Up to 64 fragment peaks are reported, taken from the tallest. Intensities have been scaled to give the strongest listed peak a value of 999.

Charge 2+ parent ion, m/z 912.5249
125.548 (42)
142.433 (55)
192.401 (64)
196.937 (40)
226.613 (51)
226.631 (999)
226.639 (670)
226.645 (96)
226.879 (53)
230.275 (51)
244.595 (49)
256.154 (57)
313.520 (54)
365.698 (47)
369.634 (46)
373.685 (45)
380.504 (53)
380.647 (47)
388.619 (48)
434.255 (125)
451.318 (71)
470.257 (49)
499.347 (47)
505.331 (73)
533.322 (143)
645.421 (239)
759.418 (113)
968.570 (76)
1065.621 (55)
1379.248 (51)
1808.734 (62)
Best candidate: (tmtpro)-EVPEPPPEPPK(tmtpro)
How sure: very high, 99%
Modified residues: a TMTpro tag on the N-terminus and a TMTpro tag on K11; Molecular formula: C72[13C]14H136N14[15N]4O24; Theoretical neutral mass: 1823.0326 Da; Mass error: +1.5 ppm; Backbone bonds with an ion: 6 of 10; Observed mass: 1823.035 Da; Order taken from the database: P3-E4, P6-E8
Explained peaks:
125.548 (42) <n/a>
142.433 (55) <n/a>
192.401 (64) <n/a>
196.937 (40) <n/a>
226.613 (51) <n/a>
226.631 (999) <n/a>
226.639 (670) <n/a>
226.645 (96) <n/a>
226.879 (53) <n/a>
230.275 (51) <n/a>
244.595 (49) <n/a>
256.154 (57) <n/a>
313.520 (54) <n/a>
365.698 (47) <n/a>
369.634 (46) <n/a>
373.685 (45) <n/a>
380.504 (53) <n/a>
380.647 (47) <n/a>
388.619 (48) <n/a>
434.255 (125) <b1>
451.318 (71) <y1>
470.257 (49) <n/a>
499.347 (47) <n/a>
505.331 (73) <a2>
533.322 (143) <b2>
645.421 (239) <y3>
759.418 (113) <b4>
968.570 (76) <y6>
1065.621 (55) <y7>
1379.248 (51) <n/a>
1808.734 (62) <n/a>

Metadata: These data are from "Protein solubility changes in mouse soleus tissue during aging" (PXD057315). Organism of origin: Mus musculus. Recorded for this sample: run type: fraction series; material: soleus muscle; fraction: 42. The digest was prepared with trypsin. Measured on Orbitrap Exploris 480 (HCD).